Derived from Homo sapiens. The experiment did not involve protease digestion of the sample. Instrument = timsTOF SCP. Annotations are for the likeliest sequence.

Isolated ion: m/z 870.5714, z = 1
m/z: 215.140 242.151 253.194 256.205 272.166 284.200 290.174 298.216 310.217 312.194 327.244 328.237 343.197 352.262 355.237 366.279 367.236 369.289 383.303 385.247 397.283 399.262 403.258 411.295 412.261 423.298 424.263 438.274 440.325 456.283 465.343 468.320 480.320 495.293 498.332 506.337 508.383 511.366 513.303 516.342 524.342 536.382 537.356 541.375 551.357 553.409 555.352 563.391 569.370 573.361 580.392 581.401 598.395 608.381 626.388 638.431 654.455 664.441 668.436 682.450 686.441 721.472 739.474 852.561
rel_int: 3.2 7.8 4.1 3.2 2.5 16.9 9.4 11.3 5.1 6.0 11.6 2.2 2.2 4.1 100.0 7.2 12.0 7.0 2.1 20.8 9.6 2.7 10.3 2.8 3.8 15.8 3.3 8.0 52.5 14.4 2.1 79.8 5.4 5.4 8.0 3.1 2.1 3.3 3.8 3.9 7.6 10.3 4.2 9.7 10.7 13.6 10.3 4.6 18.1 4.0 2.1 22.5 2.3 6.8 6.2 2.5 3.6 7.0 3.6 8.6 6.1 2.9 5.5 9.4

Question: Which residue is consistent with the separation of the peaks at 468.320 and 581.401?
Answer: The spacing comes out at 113.081. That corresponds to leucine or isoleucine (L/I), residue mass 113.084.

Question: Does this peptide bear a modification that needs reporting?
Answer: Nope.

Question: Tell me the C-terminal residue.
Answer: L/I (leucine or isoleucine).

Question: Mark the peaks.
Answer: 215.14: internal LT | 272.17: y3-H2O | 284.20: internal LIG | 290.17: y3 | 298.22: b3 | 327.24: a4 | 355.24: b4 | 385.25: y4-H2O | 397.28: internal LIGI | 403.26: y4 | 440.33: a5 | 468.32: b5 | 498.33: y5-H2O | 516.34: y5 | 553.41: a6 | 555.35: y6-H2O | 563.39: b6-H2O | 573.36: y6 | 581.40: b6 | 654.46: a7 | 664.44: b7-H2O | 668.44: y7-H2O | 682.45: b7 | 686.44: y7 | 721.47: b8-H2O | 739.47: b8 | 852.56: precursor-H2O

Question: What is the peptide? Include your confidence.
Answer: ALIGILTGL
ID confidence: probable
Other candidates: none close

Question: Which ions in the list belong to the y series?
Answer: y3, y4, y5, y6 and y7.

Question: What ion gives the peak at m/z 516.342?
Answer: The ion at m/z 516.342 is y5, corresponding to the last 5 residues (ILTGL), charge 1+.

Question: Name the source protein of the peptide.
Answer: H(+)/Cl(-) exchange transporter 7 (CLCN7, P51798), residues 131 to 139.

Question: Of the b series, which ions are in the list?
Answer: b3, b4, b5, b6, b7 and b8.